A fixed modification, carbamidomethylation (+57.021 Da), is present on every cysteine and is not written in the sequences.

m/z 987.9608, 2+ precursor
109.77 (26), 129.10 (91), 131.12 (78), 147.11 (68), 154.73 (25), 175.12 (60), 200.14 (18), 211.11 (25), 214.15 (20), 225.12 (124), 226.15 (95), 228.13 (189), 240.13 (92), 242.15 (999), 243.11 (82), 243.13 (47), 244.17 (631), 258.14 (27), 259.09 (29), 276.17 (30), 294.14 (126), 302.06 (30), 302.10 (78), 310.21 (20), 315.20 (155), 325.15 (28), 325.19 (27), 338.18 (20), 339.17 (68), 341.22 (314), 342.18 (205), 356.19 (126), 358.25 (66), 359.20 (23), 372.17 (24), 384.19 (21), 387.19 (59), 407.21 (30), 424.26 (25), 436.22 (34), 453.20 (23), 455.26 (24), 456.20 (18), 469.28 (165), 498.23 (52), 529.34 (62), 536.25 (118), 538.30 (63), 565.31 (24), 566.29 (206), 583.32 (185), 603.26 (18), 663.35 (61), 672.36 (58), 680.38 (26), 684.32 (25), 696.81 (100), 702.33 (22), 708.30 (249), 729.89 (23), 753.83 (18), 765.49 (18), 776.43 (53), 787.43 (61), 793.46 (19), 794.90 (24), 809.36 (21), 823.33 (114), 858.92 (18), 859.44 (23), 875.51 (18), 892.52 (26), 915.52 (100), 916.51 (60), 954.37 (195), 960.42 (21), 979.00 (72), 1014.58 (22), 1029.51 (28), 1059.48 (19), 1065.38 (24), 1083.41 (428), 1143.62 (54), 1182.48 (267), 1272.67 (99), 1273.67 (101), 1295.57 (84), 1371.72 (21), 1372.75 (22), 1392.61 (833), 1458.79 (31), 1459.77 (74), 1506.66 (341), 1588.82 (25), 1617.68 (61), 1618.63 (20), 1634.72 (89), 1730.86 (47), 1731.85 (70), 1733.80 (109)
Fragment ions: 175.12 -> y1, 276.17 -> y2, 407.21 -> y3, 536.25 -> y4, 708.30 -> y6, 823.33 -> y7, 954.37 -> y8, 1083.41 -> y9, 1182.48 -> y10, 1295.57 -> y11, 1392.61 -> y12, 696.81 -> y12++, 1506.66 -> y13, 753.83 -> y13++, 1634.72 -> y14, 1733.80 -> y15, 242.15 -> b2, 341.22 -> b3, 469.28 -> b4, 583.32 -> b5, 680.38 -> b6, 793.46 -> b7, 892.52 -> b8, 225.12 -> b2-NH3, 565.31 -> b5-H2O, 566.29 -> b5-NH3, 663.35 -> b6-NH3, 776.43 -> b7-NH3, 214.15 -> a2, 200.14 -> int QV-CO, 228.13 -> int QV, 243.11 -> int QN, 310.21 -> int PIV, 325.19 -> int NPI, 342.18 -> int VQN, 356.19 -> int QVQ, 424.26 -> int NPIV
Best candidate: IQVQNPIVEMDGDEMTR
Match confidence: 90%
Could also be: -
Calculated mass: 1973.9187 Da; Error: -5.9 ppm; Explained intensity: 63%; Bonds covered: 14 of 16; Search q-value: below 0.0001; Residues the ladder does not order: I1-Q2, G12-D13
Probably mixed in: GSLEESVEEVKEETLAPK [z=2] - 147.11 -> y1, 244.17 -> y2, 258.14 -> b3, 315.20 -> y3, 387.19 -> b4, 529.34 -> y5, 603.26 -> b6, 702.33 -> b7, 915.52 -> y8, 1014.58 -> y9, 1059.48 -> b10, 1143.62 -> y10, 1272.67 -> y11

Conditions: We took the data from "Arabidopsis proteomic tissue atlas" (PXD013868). The sample derives from Arabidopsis thaliana. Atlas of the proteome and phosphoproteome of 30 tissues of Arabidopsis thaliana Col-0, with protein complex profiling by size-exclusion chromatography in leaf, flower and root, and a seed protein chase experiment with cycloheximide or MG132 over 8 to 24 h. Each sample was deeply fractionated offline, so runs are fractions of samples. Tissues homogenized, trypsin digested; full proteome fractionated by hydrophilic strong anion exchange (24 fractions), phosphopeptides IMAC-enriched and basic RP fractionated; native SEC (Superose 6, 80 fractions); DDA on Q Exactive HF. The sample: strain: Columbia-0; genotype: wild type. The proteins were cleaved with trypsin. Instrument: Q Exactive HF; fragmentation: HCD.